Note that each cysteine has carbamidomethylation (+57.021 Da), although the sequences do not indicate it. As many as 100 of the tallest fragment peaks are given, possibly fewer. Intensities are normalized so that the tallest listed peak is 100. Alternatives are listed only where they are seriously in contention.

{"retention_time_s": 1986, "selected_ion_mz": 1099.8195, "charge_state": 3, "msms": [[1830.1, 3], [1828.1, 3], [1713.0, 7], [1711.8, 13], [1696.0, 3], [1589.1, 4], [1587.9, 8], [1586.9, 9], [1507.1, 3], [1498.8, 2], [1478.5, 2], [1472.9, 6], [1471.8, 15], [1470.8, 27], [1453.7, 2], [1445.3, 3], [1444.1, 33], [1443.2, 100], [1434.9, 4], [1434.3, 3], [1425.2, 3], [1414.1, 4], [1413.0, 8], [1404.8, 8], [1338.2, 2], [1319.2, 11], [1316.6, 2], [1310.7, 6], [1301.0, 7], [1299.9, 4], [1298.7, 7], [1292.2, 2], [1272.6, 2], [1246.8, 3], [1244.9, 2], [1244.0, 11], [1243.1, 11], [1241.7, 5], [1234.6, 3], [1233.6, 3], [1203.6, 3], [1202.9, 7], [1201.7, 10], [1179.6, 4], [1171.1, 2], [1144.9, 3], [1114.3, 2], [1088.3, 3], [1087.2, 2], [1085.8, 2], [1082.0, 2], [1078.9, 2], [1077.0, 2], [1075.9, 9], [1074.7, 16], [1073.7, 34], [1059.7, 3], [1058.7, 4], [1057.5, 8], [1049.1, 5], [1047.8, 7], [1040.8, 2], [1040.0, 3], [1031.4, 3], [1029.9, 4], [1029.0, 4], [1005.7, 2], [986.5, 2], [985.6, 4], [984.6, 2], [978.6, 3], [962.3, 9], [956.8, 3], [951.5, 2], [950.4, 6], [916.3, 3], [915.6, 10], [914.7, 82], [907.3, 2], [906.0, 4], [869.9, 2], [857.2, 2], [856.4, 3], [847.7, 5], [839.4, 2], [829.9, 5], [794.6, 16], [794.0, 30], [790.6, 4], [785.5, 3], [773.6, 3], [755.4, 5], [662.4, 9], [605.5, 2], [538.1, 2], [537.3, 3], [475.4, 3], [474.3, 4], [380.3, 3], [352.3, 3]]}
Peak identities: y4 = 474.3 | y5 +M = 605.5 | y6 +G = 662.4 | y7 +Q = 790.6 | y10 +P[Oxidation]GL = 1073.7 | y11 +A = 1144.9 | y12 +G = 1201.7 | y16 = 1586.9 | y16++ = 794.0 | y19 +P[Oxidation]GA = 1828.1 | y19++ = 914.7 | y21++ +GA = 978.6 | y27++ = 1243.1 | y31+++ = 962.3 | y32++ +A = 1478.5 | b14 = 1241.7 | b17 +TGA = 1470.8 | b20 +P[Oxidation]GA = 1711.8 | b24++ = 1049.1 | b32++ = 1413.0 | b17-NH3 = 1453.7 | y10 isotope = 1074.7 | b17 isotope = 1471.8 | y16 isotope = 1587.9 | b20 isotope = 1713.0
Suggested sequence: GNNGAP[Oxidation]GNDGAKGDTGAP[Oxidation]GAP[Oxidation]GSQGAP[Oxidation]GLQGMP[Oxidation]GER
Est. probability: 0.40

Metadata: Material from Mus musculus was analysed. Experimental condition: strain: C57BL/6J; material: soleus muscle; treatment: hindlimb unloading. The digestion used trypsin. Mass spectrometer used: LTQ Orbitrap Elite. Fragment m/z values are accurate only to about 0.5.